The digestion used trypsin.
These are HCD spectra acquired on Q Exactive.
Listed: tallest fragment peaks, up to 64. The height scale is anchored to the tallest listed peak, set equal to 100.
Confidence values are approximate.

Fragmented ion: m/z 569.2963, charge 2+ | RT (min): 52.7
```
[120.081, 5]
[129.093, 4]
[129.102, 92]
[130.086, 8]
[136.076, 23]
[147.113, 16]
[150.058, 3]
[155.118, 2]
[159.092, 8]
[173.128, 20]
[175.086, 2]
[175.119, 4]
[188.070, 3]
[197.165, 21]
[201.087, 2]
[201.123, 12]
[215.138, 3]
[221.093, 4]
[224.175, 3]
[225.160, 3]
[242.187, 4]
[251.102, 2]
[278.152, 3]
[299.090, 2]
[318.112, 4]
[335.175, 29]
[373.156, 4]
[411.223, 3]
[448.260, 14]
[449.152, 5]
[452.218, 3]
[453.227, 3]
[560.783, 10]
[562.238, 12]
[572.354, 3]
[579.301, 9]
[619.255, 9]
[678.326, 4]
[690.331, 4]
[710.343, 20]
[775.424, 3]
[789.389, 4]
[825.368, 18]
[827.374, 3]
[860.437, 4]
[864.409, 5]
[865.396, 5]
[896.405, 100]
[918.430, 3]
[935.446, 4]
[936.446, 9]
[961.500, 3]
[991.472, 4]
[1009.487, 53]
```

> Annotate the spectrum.
147.113 = y1+, 278.152 = y2+, 335.175 = y3+, 448.260 = y4+, 579.301 = y5+, 710.343 = y6+, 825.368 = y7+, 896.405 = y8+, 1009.487 = y9+, 242.187 = b2+, 690.331 = b6+, 860.437 = b8+, 991.472 = b9+, 129.102 = y1-H2O+, 130.086 = y1-NH3+, 224.175 = b2-H2O+, 225.160 = b2-NH3+, 411.223 = b4-NH3+, 560.783 = parent-NH3++, 318.112 = int ADM, 449.152 = int ADMM

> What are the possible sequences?
KIADMMIGMK (99%)

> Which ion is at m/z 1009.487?
The ion y9+ gives the peak at m/z 1009.487; it corresponds to the last 9 residues (IADMMIGMK), charge 1+.

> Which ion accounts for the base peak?
The peak at m/z 896.405 is the ion y8+, which here means the last 8 residues (ADMMIGMK), charge 1+.

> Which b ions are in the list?
b2, b6, b8 and b9.

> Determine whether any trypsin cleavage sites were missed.
Yes, 1; the enzyme did not cut after K1.